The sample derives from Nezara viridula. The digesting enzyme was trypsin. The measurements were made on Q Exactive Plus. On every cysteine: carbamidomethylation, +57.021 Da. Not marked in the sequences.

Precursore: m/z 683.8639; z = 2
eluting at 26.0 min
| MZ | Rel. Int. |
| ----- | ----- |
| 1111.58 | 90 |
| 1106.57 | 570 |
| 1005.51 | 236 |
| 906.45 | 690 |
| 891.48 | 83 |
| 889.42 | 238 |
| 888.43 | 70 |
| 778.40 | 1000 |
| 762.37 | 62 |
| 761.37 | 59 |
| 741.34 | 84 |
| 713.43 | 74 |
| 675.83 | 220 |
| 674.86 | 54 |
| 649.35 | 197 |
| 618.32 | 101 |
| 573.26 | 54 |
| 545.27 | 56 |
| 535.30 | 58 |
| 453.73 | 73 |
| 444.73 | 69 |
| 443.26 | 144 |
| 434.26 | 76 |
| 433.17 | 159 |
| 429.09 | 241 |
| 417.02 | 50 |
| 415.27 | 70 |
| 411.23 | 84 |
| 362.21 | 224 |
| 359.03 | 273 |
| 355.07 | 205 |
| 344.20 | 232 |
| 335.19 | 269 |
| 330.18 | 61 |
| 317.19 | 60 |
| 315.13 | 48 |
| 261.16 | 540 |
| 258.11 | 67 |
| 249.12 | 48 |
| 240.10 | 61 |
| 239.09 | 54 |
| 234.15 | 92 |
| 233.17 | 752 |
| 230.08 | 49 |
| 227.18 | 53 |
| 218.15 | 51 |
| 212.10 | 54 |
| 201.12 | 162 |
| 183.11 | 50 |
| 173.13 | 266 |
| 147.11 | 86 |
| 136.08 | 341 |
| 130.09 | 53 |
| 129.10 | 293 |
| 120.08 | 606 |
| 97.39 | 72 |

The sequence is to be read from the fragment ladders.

The precursor has m/z 683.8639 and charge 2+, which gives a neutral mass of 1365.713 Da.

The y ladder begins at 19.018 (water plus a proton) and is read from the C-terminus:
y1 147.11: +128.09 = K
y2 234.15: +87.04 = S
y3 335.19: +101.04 = T
y4 434.26: +99.07 = V
y5 535.30: +101.04 = T
y6 649.35: +114.05 = N
y7 778.40: +129.05 = E
y8 906.45: +128.05 = Q
y9 1005.51: +99.06 = V
y10 1106.57: +101.06 = T
Whole peptide (MH+) minus the last y ion: 260.15 = tentatively F + L/I, order unknown

Beginning at a proton (1.007), read the b ions from the N-terminus:
b2 261.16: +260.15 = tentatively F + L/I, order unknown
b3 362.21: +101.05 = T

These singly charged ions give only part of the sequence: {260.15}TVQENTVTSK.

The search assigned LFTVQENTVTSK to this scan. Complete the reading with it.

LF accounts for the 260.15 gap (calc. 260.152).
Whole peptide: calculated 1365.714 Da, measured 1365.713.

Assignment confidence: high, 99%
Labelled peaks:
| m/z | ion |
|---|---|
| 778.40 | y7 |
| 233.17 | a2 |
| 906.45 | y8 |
| 120.08 | imm. F |
| 1106.57 | y10 |
| 261.16 | b2 |
| 129.10 | y1-H2O |
| 335.19 | y3 |
| 173.13 | internal TV-CO |
| 889.42 | y8-NH3 |
| 1005.51 | y9 |
| 344.20 | b3-H2O |
| 362.21 | b3 |
| 649.35 | y6 |
| 201.12 | internal TV |
| 443.26 | b4-H2O |
| 618.32 | y11-H2O^2 |
| 234.15 | y2 |
| 147.11 | y1 |
| 434.26 | y4 |
| 453.73 | y8^2 |
| 888.43 | y8-H2O |
| 444.73 | y8-H2O^2 |
| 258.11 | internal QE |
| 240.10 | internal QE-H2O |
| 317.19 | y3-H2O |
| 761.37 | y7-NH3 |
| 535.30 | y5 |
| 545.27 | y10-NH3^2 |
| 674.86 | p-H2O^2 |
| 130.09 | y1-NH3 |
| 183.11 | internal TV-H2O |
| 249.12 | internal FT |